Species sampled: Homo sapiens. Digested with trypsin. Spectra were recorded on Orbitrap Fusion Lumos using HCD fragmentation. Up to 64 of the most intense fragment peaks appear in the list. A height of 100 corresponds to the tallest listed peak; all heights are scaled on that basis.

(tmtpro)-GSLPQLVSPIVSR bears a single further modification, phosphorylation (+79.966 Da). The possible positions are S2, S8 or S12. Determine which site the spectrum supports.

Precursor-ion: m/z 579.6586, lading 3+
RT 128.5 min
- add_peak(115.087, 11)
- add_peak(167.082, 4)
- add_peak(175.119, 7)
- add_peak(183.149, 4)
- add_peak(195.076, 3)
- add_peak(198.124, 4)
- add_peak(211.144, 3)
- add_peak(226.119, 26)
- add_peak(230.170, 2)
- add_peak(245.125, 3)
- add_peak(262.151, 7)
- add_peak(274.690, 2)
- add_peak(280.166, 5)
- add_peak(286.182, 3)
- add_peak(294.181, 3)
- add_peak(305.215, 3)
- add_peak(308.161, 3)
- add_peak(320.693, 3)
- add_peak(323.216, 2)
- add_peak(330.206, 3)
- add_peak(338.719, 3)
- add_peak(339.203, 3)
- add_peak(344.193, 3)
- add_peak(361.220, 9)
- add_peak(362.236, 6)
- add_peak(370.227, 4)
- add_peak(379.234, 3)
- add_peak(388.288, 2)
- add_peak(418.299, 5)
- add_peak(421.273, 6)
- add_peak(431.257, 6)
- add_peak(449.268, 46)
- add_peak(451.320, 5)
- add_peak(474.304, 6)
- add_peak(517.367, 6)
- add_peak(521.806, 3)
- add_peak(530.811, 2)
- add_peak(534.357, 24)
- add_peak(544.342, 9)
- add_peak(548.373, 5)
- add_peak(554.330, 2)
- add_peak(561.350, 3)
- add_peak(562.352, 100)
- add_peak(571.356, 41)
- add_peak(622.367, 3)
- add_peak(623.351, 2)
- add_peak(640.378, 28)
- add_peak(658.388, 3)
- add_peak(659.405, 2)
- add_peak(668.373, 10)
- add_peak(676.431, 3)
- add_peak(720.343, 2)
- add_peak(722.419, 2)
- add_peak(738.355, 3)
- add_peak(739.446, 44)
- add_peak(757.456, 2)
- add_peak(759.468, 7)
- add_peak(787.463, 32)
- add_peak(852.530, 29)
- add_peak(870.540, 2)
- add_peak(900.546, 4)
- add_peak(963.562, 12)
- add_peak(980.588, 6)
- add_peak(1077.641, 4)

Modification site S8, peptide (tmtpro)-GSLPQLVS(ph)PIVSR. The assignment to S8 agrees with y2 at 262.151, y3 at 361.220 and y5 at 571.356, while the assignment to S12 does not. What is seen for b2 at 449.268, b3 at 562.352 and b5 at 787.463 fits S8 and does not fit S2.

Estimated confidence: firm
Assigned peaks: 175.119 [y1] | 183.149 [internal LP-CO] | 198.124 [internal PQ-CO] | 211.144 [internal LP] | 226.119 [internal PQ] | 245.125 [y2-NH3] | 262.151 [y2] | 286.182 [y5^2] | 305.215 [tag ion] | 320.693 [y6-H3PO4^2] | 339.203 [internal LPQ] | 344.193 [y3-NH3] | 361.220 [y3] | 362.236 [b1] | 370.227 [y7-H3PO4^2] | 421.273 [a2] | 431.257 [b2-H2O] | 449.268 [b2] | 474.304 [y4] | 534.357 [a3] | 544.342 [b3-H2O] | 554.330 [y5-NH3] | 562.352 [b3] | 571.356 [y5] | 640.378 [y6-H3PO4] | 659.405 [b4] | 720.343 [y6-H2O] | 738.355 [y6] | 739.446 [y7-H3PO4] | 759.468 [a5] | 787.463 [b5] | 852.530 [y8-H3PO4] | 900.546 [b6] | 980.588 [y9-H3PO4] | 1077.641 [y10-H3PO4]